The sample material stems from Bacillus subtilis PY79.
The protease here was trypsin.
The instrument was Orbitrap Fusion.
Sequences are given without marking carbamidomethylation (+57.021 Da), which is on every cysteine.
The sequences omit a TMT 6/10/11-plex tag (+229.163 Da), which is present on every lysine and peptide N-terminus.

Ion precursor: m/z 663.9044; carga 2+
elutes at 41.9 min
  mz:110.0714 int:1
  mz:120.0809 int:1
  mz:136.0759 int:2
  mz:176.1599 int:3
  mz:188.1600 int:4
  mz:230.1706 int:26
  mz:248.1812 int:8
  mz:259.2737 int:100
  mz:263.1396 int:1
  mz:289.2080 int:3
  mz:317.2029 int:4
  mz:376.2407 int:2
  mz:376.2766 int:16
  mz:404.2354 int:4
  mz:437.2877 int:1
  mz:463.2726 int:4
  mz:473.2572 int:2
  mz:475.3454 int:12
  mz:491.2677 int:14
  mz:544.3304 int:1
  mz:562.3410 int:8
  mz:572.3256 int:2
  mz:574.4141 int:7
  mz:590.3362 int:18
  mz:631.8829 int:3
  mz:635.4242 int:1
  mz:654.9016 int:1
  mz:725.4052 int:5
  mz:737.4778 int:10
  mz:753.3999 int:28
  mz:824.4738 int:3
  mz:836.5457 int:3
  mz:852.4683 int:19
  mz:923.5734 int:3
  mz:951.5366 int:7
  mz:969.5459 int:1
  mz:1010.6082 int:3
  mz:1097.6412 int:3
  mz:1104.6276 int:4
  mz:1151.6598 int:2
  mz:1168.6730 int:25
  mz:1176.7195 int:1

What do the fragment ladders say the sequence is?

The 2+ precursor ion, m/z 663.9044, has neutral mass 1325.794 Da.

In the y series, reading runs from the C-terminus and begins at water plus a proton (19.018):
y1 376.2766: +357.2588 = K(+229.16)
y2 475.3454: +99.0688 = V
y3 574.4141: +99.0687 = V
y4 737.4778: +163.0637 = Y
y5 836.5457: +99.0679 = V
y6 923.5734: +87.0277 = S
y7 1010.6082: +87.0348 = S
End of the y ladder to MH+: 316.19 = S with the terminal +229.16

b series read N-terminus first; origin at a proton (1.007):
b1 317.2029: +316.1956 = S with the terminal +229.16
b2 404.2354: +87.0325 = S
b3 491.2677: +87.0323 = S
b4 590.3362: +99.0685 = V
b5 753.3999: +163.0637 = Y
b6 852.4683: +99.0684 = V
b7 951.5366: +99.0683 = V
From the last b ion to the whole peptide (MH+, less water): 357.25 = K(+229.16)

It matches SSSVYVVK, which is 1325.796 Da by calculation.

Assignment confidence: 0.99
Peaks accounted for: y1 376.2766 | y2 475.3454 | y3 574.4141 | y4 737.4778 | y5 836.5457 | y6 923.5734 | y7 1010.6082 | b1 317.2029 | b2 404.2354 | b3 491.2677 | b4 590.3362 | b5 753.3999 | b6 852.4683 | b7 951.5366 | b3-H2O 473.2572 | b4-H2O 572.3256 | a1 289.2080 | a2 376.2407 | a3 463.2726 | a4 562.3410 | a5 725.4052 | a6 824.4738 | prec-H2O 2+ 654.9016 | internal VY 263.1396 | immonium Y 136.0759 | tag ion 230.1706